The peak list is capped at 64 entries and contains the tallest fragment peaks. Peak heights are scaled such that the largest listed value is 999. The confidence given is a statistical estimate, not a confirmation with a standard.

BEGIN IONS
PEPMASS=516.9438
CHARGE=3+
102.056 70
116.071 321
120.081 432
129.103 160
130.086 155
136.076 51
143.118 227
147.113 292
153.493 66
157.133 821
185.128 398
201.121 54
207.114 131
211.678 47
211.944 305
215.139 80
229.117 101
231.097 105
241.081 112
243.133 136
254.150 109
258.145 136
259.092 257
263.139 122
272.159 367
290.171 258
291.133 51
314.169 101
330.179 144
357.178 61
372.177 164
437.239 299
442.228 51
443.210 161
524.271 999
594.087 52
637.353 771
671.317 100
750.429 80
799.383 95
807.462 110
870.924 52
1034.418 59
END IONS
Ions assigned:
147.113  y1 +K
290.171  y2 +E[+14.0157]
437.239  y3 +F
524.271  y4 +S
637.353  y5 +L
750.429  y6 +L
807.462  y7 +G
185.128  b2 +AL
314.169  b3 +E
443.210  b4 +E
671.317  b6 +ID
799.383  b8 +AG
129.103  y1-H2O
130.086  y1-NH3
272.159  y2-H2O
157.133  a2
201.121  int(LS)
215.139  int(LE-CO)
229.117  int(ID)
231.097  int(EE-CO)
241.081  int(EE-H2O)
243.133  int(LE)
259.092  int(EE)
263.139  int(FE[+14.0157]-CO)
291.133  int(FE[+14.0157])
357.178  int(IDAG)
372.177  int(LEE)
102.056  imm(E)
120.081  imm(F)
Rank 1: ALEEIDAGLLSFE[+14.0157]K
Confidence: fairly confident
Other possibilities: none
Formula: C70H113N15O24 | Error: +0.8 ppm | Matched intensity: 80% | Protein: DNA-directed RNA polymerase subunit omega (rpoZ, O35011) | Precursor neutral mass: 1547.810 Da | Residues the ladder does not order: A1-L2, I5-D6

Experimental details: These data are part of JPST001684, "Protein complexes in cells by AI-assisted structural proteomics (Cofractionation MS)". Sample species: Bacillus subtilis subsp. subtilis str. 168. The sample: strain: 168. Digest: trypsin. The instrument was Q Exactive.